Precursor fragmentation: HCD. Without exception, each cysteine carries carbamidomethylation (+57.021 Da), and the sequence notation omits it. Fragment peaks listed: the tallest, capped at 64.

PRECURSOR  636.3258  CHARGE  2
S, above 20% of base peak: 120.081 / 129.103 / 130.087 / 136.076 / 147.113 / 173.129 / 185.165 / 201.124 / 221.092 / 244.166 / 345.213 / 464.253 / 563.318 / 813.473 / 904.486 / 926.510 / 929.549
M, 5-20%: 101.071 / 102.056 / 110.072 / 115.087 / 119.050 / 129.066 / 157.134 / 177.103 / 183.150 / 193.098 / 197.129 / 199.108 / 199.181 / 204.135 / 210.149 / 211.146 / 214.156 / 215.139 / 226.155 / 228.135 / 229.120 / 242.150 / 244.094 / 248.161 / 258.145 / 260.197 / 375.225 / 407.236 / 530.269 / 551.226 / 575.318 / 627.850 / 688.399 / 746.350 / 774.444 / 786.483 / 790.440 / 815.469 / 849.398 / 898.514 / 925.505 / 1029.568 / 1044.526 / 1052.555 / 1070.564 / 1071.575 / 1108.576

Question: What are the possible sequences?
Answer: YGFNNIVGYPK
ID confidence: firm, 99%
Could also be: none

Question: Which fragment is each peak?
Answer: F immonium 120.081, y1-H2O 129.103, y1-NH3 130.087, Y immonium 136.076, y1 147.113, a2 193.098, b2 221.092, y2-H2O 226.155, NI internal 228.135, y2 244.166, y3 407.236, y4 464.253, y5 563.318, y7 790.440, y8 904.486, y10 1108.576

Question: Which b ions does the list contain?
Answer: b2.